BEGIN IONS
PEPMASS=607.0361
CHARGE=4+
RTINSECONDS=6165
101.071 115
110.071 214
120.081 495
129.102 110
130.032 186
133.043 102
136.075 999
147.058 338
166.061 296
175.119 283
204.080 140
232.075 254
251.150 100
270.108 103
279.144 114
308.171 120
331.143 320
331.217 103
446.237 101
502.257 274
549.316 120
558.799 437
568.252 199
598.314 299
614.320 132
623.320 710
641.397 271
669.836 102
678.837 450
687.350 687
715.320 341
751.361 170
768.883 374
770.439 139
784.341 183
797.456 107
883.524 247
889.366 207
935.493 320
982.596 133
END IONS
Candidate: VAHMEFC[Propionamide]YQELC[Carbamidomethyl]QLAAERR 0.90
Modified residues: propionamide on C7 and carbamidomethylation on C12; Chemical formula: C103H161N31O31S3; Calculated monoisotopic mass: 2424.1137 Da; Mass error: +0.7 ppm; Matched intensity: 60%; Bond coverage: 10 of 18; Residues whose order the peaks leave open: V1-H3, M4-E5, C12-E17
Fragment annotation:
175.119	y1
331.217	y2
502.257	y8^2
558.799	y9^2
623.320	y10^2
687.350	y11^2
768.883	y12^2
308.171	b3
568.252	b5
715.320	b6
889.366	b7
614.320	y10-H2O^2
678.837	y11-NH3^2
101.071	immonium Q
110.071	immonium H
120.081	immonium F
133.043	immonium C(cam)
136.075	immonium Y

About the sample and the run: Species in the dataset: Mus musculus and Rattus norvegicus. The sample: material: brain membrane fraction; treatment: none (input membranes); method: Q Exactive HF-X, HCD top25. Cleaved with trypsin. Fragmentation was carried out by HCD.